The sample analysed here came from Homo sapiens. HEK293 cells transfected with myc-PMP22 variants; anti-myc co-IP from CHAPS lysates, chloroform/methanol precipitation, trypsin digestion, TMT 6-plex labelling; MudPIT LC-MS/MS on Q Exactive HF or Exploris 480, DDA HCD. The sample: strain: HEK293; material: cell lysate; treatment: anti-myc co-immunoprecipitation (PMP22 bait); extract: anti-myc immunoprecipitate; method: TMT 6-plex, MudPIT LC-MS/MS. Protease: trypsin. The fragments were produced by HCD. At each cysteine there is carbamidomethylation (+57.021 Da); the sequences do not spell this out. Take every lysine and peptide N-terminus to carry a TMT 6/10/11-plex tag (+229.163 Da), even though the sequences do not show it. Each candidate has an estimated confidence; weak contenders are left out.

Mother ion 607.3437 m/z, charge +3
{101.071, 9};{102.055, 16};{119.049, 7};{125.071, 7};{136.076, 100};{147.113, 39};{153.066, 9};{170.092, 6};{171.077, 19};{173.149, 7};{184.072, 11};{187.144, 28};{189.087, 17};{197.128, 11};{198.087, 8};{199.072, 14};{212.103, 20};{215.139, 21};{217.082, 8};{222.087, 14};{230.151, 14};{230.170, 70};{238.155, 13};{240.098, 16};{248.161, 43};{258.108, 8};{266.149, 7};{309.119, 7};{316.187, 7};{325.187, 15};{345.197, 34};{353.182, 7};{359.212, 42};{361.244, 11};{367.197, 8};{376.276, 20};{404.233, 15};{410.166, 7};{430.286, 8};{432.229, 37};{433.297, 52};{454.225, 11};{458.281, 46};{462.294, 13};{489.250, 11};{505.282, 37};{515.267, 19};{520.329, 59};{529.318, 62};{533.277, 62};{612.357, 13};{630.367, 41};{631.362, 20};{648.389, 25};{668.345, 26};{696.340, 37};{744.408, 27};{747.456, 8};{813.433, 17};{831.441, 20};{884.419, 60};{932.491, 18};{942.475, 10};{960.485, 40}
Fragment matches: 101.071: immonium Q | 102.055: immonium E | 230.170: cleaved tag | 316.187: y(4)-NH3++ | 359.212: b(1) | 376.276: y(1) | 430.286: a(2) | 433.297: y(2) | 458.281: b(2) | 520.329: y(3) | 529.318: b(3) | 612.357: b(4)-H2O | 630.367: b(4) | 631.362: y(4)-NH3 | 648.389: y(4) | 744.408: b(5) | 747.456: y(5) | 813.433: b(6)-H2O | 831.441: b(6) | 932.491: a(7) | 942.475: b(7)-H2O | 960.485: b(7)
Top hit: EVATNSELVQSGK
Confidence: very high
Calculated monoisotopic mass: 1819.0093 Da
Cleavages seen: 12 of 12
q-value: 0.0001
Observed mass: 1819.009 Da
Order not shown by the fragments: none